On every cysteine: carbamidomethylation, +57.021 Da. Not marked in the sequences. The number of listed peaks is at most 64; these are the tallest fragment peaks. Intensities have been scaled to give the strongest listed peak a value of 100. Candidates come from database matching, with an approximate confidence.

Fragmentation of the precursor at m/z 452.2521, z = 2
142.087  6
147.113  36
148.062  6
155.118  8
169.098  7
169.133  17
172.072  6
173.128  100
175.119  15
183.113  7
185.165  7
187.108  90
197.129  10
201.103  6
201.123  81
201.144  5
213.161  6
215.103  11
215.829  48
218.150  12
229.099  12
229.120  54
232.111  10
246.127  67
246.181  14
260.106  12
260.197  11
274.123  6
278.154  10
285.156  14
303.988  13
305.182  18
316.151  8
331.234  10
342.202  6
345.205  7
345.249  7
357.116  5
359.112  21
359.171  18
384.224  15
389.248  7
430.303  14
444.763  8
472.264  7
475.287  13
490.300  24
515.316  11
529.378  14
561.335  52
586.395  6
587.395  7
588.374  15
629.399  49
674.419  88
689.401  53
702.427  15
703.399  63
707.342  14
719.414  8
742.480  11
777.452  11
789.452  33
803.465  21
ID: DVCVVLAK - 0.99
Error: +0.1 ppm | Explained intensity: 23% | Cleavages seen: 5 of 7 | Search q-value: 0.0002 | Neutral mass: 902.490 Da | Residues whose order the peaks leave open: D1-V2, C3-V4
Assigned peaks: 147.113 is y1 | 187.108 is a2 | 201.123 is y2-NH3 | 215.103 is b2 | 218.150 is y2 | 331.234 is y3 | 345.205 is y6++ | 430.303 is y4 | 689.401 is y6

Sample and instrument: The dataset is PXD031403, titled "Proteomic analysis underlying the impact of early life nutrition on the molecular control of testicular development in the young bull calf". Biological source: Bos taurus. Experimental condition: material: testes parenchyma. Digested with trypsin. Instrument = Q Exactive; fragmentation = HCD.